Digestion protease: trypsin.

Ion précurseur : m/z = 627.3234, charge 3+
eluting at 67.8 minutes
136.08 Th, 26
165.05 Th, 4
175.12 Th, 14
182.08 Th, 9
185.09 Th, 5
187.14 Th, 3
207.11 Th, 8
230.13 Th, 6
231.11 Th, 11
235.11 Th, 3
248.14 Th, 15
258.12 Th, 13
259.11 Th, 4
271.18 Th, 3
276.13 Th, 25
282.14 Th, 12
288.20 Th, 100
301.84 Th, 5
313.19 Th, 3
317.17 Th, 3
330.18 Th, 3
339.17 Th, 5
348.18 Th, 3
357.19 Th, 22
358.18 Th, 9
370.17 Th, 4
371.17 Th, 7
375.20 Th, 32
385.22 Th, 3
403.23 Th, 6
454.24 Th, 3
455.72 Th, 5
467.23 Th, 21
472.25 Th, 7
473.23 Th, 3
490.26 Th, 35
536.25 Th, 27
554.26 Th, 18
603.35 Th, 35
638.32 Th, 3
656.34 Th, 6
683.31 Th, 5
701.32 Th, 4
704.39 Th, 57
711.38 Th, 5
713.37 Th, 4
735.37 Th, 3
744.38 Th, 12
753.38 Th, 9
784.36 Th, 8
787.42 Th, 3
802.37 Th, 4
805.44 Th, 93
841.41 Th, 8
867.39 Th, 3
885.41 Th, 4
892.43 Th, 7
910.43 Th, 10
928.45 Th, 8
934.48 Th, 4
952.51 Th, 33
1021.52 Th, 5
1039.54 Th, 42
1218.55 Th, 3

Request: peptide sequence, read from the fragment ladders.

For precursor m/z 627.3234 and charge 3+: neutral mass 1878.948 Da.

The y ladder begins at 19.018 (water plus a proton) and is read from the C-terminus:
y1 175.12: +156.10 = R
y2 288.20: +113.08 = L/I
y3 403.23: +115.03 = D
y4 490.26: +87.03 = S
y5 603.35: +113.09 = L/I
y6 704.39: +101.04 = T
y7 805.44: +101.05 = T
y8 952.51: +147.07 = F
y9 1039.54: +87.03 = S
Beyond the last y ion, up to the whole peptide (MH+): 840.42 = residues not identified by this step

For the b series, read from the N-terminus and start from a proton (1.007):
b2 276.13: +275.12 = possibly F + Q, or K + M(+15.99)
b3 375.20: +99.07 = V
b4 472.25: +97.05 = P
b6 656.34: +184.09 = possibly P + S
b7 713.37: +57.03 = G
b8 841.41: +128.04 = Q
b9 928.45: +87.04 = S

Together the steps give (275.12 Da)VP(184.09 Da)GQSFTTLSDLR, with each open stretch written as its mass. Mass does not tell L from I, so L stands for either.

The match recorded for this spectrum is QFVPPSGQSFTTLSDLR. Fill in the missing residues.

The gap of 275.12 is QF, calculated 275.127.
The gap of 184.09 is PS, calculated 184.085.
Calculated mass 1878.948 Da; observed 1878.948 Da.

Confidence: high
Annotated peaks: y2+ (288.20), y7+ (805.44), y6+ (704.39), y9+ (1039.54), y4+ (490.26), y5+ (603.35), y8+ (952.51), b3+ (375.20), b2+ (276.13), b3-H2O+ (357.19), int(PPSGQ) (467.23), int(PPSGQS) (554.26), a2+ (248.14), y1+ (175.12), b2-H2O+ (258.12), int(PPS) (282.14), y14-H2O++ (744.38), y14++ (753.38), b3-NH3+ (358.18), b9+ (928.45), b8+ (841.41), int(SF-CO) (207.11), b4+ (472.25), y3+ (403.23), b6+ (656.34), int(PPSG) (339.17), y9-H2O+ (1021.52), int(PS) (185.09), b2-NH3+ (259.11), b7+ (713.37), int(PSGQ) (370.17), y7-H2O+ (787.42), b4-H2O+ (454.24), y4-NH3+ (473.23), b6-H2O+ (638.32), y2-NH3+ (271.18), int(SF) (235.11), y3-H2O+ (385.22)